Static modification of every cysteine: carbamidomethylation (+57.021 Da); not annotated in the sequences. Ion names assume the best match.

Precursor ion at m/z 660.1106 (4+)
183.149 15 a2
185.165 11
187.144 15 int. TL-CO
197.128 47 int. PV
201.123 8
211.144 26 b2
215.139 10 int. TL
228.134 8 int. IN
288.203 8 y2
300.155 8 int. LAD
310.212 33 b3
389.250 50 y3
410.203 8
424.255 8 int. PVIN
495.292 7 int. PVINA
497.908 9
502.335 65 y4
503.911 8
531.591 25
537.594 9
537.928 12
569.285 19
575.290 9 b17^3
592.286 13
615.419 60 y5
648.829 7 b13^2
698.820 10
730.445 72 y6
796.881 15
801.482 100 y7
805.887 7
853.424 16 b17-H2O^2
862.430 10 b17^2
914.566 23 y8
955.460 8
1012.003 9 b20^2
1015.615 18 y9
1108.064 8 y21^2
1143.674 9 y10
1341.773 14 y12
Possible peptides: {"IPVINAGDGGHQHPTQTLADLLTIR": 0.99}
Modified residues: none | Formula: C115H189N35O36 | Calculated monoisotopic mass: 2636.4034 Da | Cleavages seen: 13 of 24 | Protein: Aspartate carbamoyltransferase (pyrB, A0AAQ2UB41) | Location: 117-141 | Protein's organism: Roseburia intestinalis | Measured neutral mass: 2636.413 Da | Order taken from the database: I1-P2, N5-H13, P14-T15, I24-R25

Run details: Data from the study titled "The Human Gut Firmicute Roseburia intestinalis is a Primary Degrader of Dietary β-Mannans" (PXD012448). The sample originates from Roseburia intestinalis L1-82. The sample: strain: L1-82; genome: PRJNA30005; medium: YCFA with 0.5% glucose; time: mid-exponential phase. Digestion enzyme: trypsin. Run on Q Exactive, fragmented with HCD.